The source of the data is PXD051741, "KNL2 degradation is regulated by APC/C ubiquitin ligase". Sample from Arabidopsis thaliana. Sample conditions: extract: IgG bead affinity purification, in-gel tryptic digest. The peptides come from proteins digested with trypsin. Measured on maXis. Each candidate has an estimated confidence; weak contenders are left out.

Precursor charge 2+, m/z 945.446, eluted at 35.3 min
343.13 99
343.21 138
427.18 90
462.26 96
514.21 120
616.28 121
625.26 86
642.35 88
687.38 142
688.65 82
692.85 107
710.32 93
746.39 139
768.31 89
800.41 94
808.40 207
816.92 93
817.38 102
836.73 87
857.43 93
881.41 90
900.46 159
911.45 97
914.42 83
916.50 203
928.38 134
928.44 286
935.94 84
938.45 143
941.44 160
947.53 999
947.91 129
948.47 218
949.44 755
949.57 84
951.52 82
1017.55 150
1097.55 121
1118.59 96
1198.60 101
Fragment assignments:
y(3)	343.21
y(6)	746.39
y(8)	916.50
y(9)	1017.55
y(10)	1118.59
b(5)	514.21
b(6)-18	625.26
First choice: ESPAEEETTGIQQFPAR [90%]
Modified residues: none; Molecular formula: C80H124N22O31; Theoretical neutral mass: 1888.8803 Da; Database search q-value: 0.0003; Precursor neutral mass: 1888.877 Da; Stretches of unproven order: E1-E5, G10-I11, Q12-F14, P15-R17